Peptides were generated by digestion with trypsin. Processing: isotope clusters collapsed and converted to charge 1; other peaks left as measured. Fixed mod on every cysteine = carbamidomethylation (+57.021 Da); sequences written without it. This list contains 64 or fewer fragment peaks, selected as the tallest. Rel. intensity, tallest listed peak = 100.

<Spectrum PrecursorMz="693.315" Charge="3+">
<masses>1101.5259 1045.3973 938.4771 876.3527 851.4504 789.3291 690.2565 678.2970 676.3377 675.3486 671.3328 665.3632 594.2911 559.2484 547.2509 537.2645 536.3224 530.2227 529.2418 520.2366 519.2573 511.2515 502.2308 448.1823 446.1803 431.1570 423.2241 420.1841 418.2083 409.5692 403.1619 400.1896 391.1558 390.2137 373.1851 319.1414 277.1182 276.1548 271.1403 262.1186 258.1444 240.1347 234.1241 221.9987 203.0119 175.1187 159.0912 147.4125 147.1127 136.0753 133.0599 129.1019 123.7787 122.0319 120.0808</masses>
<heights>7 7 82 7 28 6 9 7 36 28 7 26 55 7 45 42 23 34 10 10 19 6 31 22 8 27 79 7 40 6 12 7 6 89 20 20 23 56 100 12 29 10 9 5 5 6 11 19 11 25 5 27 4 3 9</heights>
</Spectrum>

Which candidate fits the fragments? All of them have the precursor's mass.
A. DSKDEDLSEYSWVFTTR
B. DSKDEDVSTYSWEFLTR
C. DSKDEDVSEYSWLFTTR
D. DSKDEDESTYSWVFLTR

Option B: DSKDEDVSTYSWEFLTR.

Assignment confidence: high, 99%
Peak assignments: imm F 120.0808; imm Y 136.0753; imm W 159.0912; y1 175.1187; b4 446.1803; y4 536.3224; y5 665.3632; b6 690.2565; b7 789.3291; y6 851.4504; b8 876.3527; y7 938.4771; y8 1101.5259